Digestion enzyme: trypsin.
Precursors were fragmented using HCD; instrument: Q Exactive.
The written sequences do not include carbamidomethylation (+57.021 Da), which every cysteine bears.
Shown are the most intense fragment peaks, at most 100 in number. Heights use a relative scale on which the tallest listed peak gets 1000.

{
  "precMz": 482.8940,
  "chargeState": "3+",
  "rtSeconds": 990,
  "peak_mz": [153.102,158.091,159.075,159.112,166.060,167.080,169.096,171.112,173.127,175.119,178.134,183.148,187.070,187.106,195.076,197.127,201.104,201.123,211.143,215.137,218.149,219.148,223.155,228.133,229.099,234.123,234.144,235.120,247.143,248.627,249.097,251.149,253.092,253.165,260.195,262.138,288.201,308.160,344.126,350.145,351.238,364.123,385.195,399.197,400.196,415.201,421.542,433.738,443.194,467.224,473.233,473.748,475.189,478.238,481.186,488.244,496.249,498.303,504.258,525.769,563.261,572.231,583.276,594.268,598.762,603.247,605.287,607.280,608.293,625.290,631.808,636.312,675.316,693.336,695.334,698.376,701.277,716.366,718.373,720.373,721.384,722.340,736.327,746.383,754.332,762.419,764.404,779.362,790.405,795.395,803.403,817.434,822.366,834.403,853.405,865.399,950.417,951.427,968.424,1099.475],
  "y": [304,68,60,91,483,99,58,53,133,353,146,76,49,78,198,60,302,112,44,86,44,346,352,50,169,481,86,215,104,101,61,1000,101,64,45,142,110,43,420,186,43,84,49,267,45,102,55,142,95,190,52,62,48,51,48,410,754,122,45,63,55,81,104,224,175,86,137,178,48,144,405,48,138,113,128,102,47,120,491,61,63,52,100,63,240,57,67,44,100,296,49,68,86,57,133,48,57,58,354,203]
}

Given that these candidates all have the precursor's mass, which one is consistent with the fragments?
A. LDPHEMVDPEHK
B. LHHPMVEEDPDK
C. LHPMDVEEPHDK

Best fit: C
In terms of matched b and y ions, the counts are 2 for A, 3 for B and 15 for C.

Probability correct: 0.99
Assignments: a_2 at 223.16; y_4++ at 248.63; b_2 at 251.15; y_2 at 262.14; internal-PMD at 344.13; internal-PHD at 350.15; y_3 at 399.20; internal-PMDV at 443.19; y_4-H2O at 478.24; internal-HPMD at 481.19; y_4 at 496.25; b_5 at 594.27; y_10++ at 598.76; y_5-H2O at 607.28; y_5 at 625.29; b_6-H2O at 675.32; b_6 at 693.34; internal-PMDVEE at 701.28; y_6-H2O at 736.33; y_6 at 754.33; b_7 at 822.37; y_7 at 853.41; y_8-H2O at 950.42; b_8 at 951.43; y_8 at 968.42; y_9 at 1099.48